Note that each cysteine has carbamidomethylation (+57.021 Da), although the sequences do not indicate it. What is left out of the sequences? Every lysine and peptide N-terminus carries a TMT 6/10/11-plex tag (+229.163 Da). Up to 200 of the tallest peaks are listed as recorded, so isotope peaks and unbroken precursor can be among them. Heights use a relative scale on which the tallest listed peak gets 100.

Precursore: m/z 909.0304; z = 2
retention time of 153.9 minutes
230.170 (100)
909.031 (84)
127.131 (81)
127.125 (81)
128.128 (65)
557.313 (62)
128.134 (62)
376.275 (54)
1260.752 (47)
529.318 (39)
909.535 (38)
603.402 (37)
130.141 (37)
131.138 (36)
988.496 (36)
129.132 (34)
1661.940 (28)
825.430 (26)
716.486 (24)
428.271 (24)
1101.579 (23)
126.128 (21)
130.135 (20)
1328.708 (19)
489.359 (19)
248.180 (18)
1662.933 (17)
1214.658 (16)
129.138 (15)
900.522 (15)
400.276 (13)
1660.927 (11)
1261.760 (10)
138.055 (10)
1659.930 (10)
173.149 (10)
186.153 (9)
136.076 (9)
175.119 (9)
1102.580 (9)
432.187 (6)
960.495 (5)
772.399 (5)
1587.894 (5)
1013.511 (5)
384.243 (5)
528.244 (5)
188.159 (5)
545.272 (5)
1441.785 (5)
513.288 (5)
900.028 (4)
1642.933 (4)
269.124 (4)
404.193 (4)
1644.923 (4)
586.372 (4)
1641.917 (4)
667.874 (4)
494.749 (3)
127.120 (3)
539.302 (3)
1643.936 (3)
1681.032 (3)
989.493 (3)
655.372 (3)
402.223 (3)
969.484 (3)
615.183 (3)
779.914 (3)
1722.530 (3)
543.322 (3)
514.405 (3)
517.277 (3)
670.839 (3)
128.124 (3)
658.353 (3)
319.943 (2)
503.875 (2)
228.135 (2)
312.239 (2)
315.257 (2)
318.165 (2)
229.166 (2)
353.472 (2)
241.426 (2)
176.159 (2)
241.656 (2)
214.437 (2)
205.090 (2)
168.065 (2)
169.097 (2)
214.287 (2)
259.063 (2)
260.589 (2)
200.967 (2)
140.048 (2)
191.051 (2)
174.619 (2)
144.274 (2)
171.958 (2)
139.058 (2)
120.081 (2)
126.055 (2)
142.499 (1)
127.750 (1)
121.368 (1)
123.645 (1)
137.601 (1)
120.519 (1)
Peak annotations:
y1 +K: 376.275
y2 +I: 489.359
y3 +N: 603.402
y4 +I: 716.486
y9: 1260.752
b2 +PT: 428.271
b3 +E: 557.313
b6 +PGN: 825.430
b7 +Y: 988.496
b8 +I: 1101.579
b9 +I: 1214.658
b10 +N: 1328.708
b11 +I: 1441.785
y3-NH3: 586.372
b3-H2O: 539.302
a2: 400.276
a3: 529.318
a7: 960.495
precursor-H2O(2+): 900.028
precursor-NH3(2+): 900.522
precursor(2+): 909.031
int(IN): 228.135
int(PGN): 269.124
int(PGNY): 432.187
int(PGNYI): 545.272
int(PGNYII): 658.353
Y immonium: 136.076
intact tag: 230.170
reporter: 126.128
reporter: 127.120
reporter: 127.125
reporter: 127.131
reporter: 128.124
reporter: 128.128
reporter: 128.134
reporter: 129.132
reporter: 129.138
reporter: 130.135
reporter: 130.141
reporter: 131.138
precursor(2+)+i: 909.535
b7+i: 989.493
b8+i: 1102.580
y9+i: 1261.760
Likeliest peptide: PTEPGNYIINIK [very high, 99%]
Modifications: only the fixed ones | Formula: C78[13C]8H139N17[15N]2O23 | Share of listed intensity explained: 82% | Species: Homo sapiens | Observed mass: 1816.046 Da | Specificity: one end was not made by the enzyme | Residues whose order the peaks leave open: P1-T2, P4-N6

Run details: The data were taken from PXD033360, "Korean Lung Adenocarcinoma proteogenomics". The sample derives from Homo sapiens. Conditions of this sample: material: lung tissue; clinical group: never-smoker lung adenocarcinoma without EGFR or ALK alteration; extract: tryptic peptides, high-pH reversed-phase fraction, global proteome; fraction: 8. Proteins were digested with trypsin. Fragment spectra were generated by HCD and measured on Q Exactive.